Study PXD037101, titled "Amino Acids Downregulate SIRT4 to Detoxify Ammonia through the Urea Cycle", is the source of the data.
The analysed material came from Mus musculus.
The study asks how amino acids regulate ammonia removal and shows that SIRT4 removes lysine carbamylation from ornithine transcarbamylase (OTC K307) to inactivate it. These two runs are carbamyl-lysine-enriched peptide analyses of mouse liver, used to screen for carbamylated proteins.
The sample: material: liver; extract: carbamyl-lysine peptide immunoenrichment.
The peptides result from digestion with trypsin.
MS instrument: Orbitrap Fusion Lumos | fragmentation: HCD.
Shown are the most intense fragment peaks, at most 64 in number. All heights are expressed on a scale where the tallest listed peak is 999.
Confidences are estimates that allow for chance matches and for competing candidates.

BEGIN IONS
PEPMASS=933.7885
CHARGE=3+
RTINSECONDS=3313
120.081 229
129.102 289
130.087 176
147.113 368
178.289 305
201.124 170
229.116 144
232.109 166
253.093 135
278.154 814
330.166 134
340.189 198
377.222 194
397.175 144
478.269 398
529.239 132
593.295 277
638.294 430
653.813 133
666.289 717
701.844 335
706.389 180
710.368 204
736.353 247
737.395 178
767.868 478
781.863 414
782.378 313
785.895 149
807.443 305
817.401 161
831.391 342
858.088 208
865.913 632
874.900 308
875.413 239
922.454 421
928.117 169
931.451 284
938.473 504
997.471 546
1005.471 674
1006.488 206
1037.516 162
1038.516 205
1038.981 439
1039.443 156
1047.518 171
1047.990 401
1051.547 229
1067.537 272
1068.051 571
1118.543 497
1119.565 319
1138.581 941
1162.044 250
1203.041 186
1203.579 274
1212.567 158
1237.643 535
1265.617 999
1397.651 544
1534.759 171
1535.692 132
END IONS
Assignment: LDGQDHPLEIFHC[+57.0215]VSLMTLDTVMK [0.99]
Modifications: carbamidomethylation on C13 | Explained intensity: 70% | Bonds covered: 17 of 23 | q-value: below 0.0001 | Protein match: Cytochrome P450 4A14 (Cyp4a14, O35728) | Position in protein: 173-196 | Organism: Mus musculus | Neutral mass: 2798.344 Da
Annotation:
immonium F 120.081
y1-H2O 129.102
y1-NH3 130.087
y1 147.113
a2 201.124
b2 229.116
internal DH 253.093
y2 278.154
internal TLD 330.166
internal PLE 340.189
y3 377.222
b4-NH3 397.175
y4 478.269
y5 593.295
a6 638.294
b6 666.289
b12 2+ 701.844
y6 706.389
internal PLEIFH 737.395
y13 2+ 767.868
b13 2+ 781.863
y7 807.443
b14 2+ 831.391
b15-H2O 2+ 865.913
b15 2+ 874.900
b16-H2O 2+ 922.454
precursor-NH3 3+ 928.117
b16 2+ 931.451
y8 938.473
b9 1005.471
b18-NH3 2+ 1038.981
y9 1051.547
y18 2+ 1067.537
b10 1118.543
y10 1138.581
b21-NH3 2+ 1203.579
y11 1237.643
b11 1265.617
y13 1534.759